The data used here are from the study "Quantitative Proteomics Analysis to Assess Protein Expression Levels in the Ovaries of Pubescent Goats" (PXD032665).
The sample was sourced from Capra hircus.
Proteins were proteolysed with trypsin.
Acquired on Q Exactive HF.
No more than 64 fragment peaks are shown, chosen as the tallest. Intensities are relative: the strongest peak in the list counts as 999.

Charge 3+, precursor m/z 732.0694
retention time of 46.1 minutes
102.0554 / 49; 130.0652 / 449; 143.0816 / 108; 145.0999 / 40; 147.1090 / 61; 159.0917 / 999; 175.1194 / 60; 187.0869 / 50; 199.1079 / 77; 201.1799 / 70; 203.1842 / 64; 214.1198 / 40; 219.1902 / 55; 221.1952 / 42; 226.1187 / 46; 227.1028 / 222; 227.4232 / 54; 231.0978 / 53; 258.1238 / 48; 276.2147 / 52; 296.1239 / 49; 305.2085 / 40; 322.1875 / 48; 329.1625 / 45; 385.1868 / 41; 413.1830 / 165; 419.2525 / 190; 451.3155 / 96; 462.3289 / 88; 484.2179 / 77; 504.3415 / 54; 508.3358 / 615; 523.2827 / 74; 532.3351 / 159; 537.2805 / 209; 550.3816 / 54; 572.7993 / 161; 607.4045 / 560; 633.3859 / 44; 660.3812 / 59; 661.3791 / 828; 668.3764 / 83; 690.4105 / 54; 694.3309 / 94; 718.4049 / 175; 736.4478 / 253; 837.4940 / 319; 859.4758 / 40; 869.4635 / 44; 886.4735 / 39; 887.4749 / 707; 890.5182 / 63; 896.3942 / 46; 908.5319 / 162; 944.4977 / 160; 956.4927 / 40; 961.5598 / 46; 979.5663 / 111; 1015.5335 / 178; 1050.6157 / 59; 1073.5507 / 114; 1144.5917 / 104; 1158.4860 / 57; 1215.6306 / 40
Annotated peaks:
451.3155 → y(1)
550.3816 → y(2)
736.4478 → y(3)
837.4940 → y(4)
908.5319 → y(5)
979.5663 → y(6)
1050.6157 → y(7)
419.2525 → b(1)
532.3351 → b(2)
661.3791 → b(3)
887.4749 → b(5)
1073.5507 → b(6)
1144.5917 → b(7)
1215.6306 → b(8)
890.5182 → y(5)-18
961.5598 → y(6)-18
869.4635 → b(5)-18
504.3415 → a(2)
633.3859 → a(3)
859.4758 → a(5)
143.0816 → AA internal
199.1079 → EP-28 internal
214.1198 → AAA internal
227.1028 → EP internal
258.1238 → WA internal
413.1830 → PEW internal
484.2179 → PEWA internal
102.0554 → imm E
159.0917 → imm W
305.2085 → cleaved tag
Candidate sequences:
1. (+304.21)-NLEPEWAAAATE(+57.02)VK(+304.21) - low, 60%
Measured neutral mass: 2193.186 Da